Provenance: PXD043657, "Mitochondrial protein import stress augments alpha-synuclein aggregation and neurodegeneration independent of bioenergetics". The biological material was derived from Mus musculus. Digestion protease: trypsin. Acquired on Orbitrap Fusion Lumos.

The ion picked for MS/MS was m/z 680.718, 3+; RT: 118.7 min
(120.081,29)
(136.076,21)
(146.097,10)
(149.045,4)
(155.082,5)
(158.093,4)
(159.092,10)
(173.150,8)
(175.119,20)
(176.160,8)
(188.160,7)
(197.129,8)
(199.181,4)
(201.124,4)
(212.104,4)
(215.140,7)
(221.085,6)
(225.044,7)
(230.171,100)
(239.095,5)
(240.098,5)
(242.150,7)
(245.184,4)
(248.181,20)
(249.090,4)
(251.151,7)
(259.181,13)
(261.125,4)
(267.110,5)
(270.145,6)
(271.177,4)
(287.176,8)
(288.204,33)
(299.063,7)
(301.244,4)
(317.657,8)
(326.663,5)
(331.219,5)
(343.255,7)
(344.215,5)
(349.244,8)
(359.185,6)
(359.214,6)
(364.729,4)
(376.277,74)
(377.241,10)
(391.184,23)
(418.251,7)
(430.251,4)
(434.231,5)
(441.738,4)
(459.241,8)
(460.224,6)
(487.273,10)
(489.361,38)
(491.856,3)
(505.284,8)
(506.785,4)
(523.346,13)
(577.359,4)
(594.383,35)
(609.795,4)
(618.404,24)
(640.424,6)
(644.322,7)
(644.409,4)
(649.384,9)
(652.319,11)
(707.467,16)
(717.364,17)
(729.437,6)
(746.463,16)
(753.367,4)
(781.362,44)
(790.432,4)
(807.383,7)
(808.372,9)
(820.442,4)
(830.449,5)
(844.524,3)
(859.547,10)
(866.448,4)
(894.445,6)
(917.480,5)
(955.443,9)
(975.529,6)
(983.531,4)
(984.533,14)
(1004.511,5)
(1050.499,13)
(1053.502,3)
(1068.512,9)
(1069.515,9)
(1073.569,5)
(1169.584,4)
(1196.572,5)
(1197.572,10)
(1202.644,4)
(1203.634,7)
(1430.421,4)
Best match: [TMT6plex]-TSSM[Oxidation]EISSILQELK[TMT6plex], very high
Modifications: a TMT 6/10/11-plex tag on the N-terminus, oxidation on M4 and a TMT 6/10/11-plex tag on K14
Calculated mass: 2039.1226 Da
Explained intensity: 42%
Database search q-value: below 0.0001
Source protein: Centrosomal protein of 170 kDa (Cep170, Q6A065)
Residues: 1468-1481
Species: Mus musculus
Observed mass: 2039.132 Da
Residues the ladder does not order: none
Fragment ions: tag ion 230.17, y2^2+ 245.18, b1 331.22, y4-H2O^2+ 364.73, y1 376.28, b2 418.25, b3-H2O 487.27, y2 489.36, b3 505.28, y3 618.40, b4 652.32, b5-CH4SO 717.36, y4-NH3 729.44, y4 746.46, a5 753.37, b5 781.36, b6-CH4SO 830.45, y5 859.55, a6 866.45, b6 894.45, b7-CH4SO 917.48, b8-CH4SO 1004.51, b8-H2O 1050.50, b8 1068.51, b8 isotope 1069.52